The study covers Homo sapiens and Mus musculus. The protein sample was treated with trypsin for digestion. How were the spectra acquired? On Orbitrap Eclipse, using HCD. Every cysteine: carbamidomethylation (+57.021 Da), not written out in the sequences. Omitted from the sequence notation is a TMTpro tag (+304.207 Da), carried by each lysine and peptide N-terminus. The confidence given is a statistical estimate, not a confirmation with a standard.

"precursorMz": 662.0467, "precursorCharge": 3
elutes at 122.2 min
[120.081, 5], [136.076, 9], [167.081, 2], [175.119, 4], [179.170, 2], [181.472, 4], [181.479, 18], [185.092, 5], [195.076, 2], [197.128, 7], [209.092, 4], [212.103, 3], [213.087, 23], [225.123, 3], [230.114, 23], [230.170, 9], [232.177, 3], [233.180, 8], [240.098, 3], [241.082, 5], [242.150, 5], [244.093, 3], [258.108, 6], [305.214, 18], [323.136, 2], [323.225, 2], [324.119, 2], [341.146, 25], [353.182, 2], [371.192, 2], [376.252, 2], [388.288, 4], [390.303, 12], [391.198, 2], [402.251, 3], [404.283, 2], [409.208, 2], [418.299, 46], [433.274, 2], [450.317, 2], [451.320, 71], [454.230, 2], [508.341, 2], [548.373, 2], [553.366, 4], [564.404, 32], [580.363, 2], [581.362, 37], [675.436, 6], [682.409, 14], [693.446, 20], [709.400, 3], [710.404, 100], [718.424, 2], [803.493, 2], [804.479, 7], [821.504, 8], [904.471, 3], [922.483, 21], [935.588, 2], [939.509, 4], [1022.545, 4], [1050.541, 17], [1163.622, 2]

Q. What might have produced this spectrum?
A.
* LYEPDQLQELK (secure, 99%)

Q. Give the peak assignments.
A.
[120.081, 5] [unknown], [136.076, 9] [Y immonium], [167.081, 2] [unknown], [175.119, 4] [unknown], [179.170, 2] [unknown], [181.472, 4] [unknown], [181.479, 18] [unknown], [185.092, 5] [internal-PD-CO], [195.076, 2] [unknown], [197.128, 7] [unknown], [209.092, 4] [unknown], [212.103, 3] [unknown], [213.087, 23] [internal-PD], [225.123, 3] [unknown], [230.114, 23] [internal-QE-CO], [230.170, 9] [unknown], [232.177, 3] [unknown], [233.180, 8] [unknown], [240.098, 3] [internal-QE-H2O], [241.082, 5] [unknown], [242.150, 5] [internal-QL], [244.093, 3] [internal-DQ], [258.108, 6] [internal-QE], [305.214, 18] [cleaved tag], [323.136, 2] [unknown], [323.225, 2] [unknown], [324.119, 2] [unknown], [341.146, 25] [internal-PDQ], [353.182, 2] [internal-LQE-H2O], [371.192, 2] [internal-LQE], [376.252, 2] [unknown], [388.288, 4] [unknown], [390.303, 12] [a1], [391.198, 2] [unknown], [402.251, 3] [y4-H2O²⁺], [404.283, 2] [unknown], [409.208, 2] [unknown], [418.299, 46] [b1], [433.274, 2] [unknown], [450.317, 2] [unknown], [451.320, 71] [y1], [454.230, 2] [internal-PDQL], [508.341, 2] [unknown], [548.373, 2] [unknown], [553.366, 4] [a2], [564.404, 32] [y2], [580.363, 2] [unknown], [581.362, 37] [b2], [675.436, 6] [y3-H2O], [682.409, 14] [a3], [693.446, 20] [y3], [709.400, 3] [unknown], [710.404, 100] [b3], [718.424, 2] [unknown], [803.493, 2] [y4-H2O], [804.479, 7] [y4-NH3], [821.504, 8] [y4], [904.471, 3] [b5-H2O], [922.483, 21] [b5], [935.588, 2] [unknown], [939.509, 4] [unknown], [1022.545, 4] [a6], [1050.541, 17] [b6], [1163.622, 2] [b7]

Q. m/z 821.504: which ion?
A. The peak at m/z 821.504 is the ion y4, which here means the last 4 residues (QELK), charge 1+.